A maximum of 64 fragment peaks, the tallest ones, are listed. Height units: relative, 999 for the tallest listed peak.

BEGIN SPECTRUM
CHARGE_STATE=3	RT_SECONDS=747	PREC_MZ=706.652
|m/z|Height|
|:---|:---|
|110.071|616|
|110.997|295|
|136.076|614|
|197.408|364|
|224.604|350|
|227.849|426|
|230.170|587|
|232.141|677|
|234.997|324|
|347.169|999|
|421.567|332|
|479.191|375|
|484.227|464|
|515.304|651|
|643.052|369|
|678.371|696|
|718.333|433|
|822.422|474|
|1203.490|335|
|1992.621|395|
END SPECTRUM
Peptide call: (tmt)-VEGYSGTAGDSM(ox)AYHN(deam)GR
Est. probability: 0.90
From protein: Tenascin (TNC, P24821)
Observed mass: 2116.934 Da
Order not fixed by the main ion series: V1-G3, S5-G6, T7-M12, A13-Y14, G17-R18
Fragment matches: y2+ +GR (232.141), y3+ +N(deam) (347.169), y4+ +H (484.227), y6+ +AY (718.333), b3+ +(tmt)-VEG (515.304), b4+ +Y (678.371), b6+ +SG (822.422), immonium H (110.071), immonium Y (136.076), intact tag (230.170)

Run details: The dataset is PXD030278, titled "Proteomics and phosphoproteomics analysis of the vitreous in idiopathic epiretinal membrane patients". Source species: Homo sapiens. Digestion of the proteins employed trypsin. Precursors were fragmented using HCD; instrument: Orbitrap Exploris 480.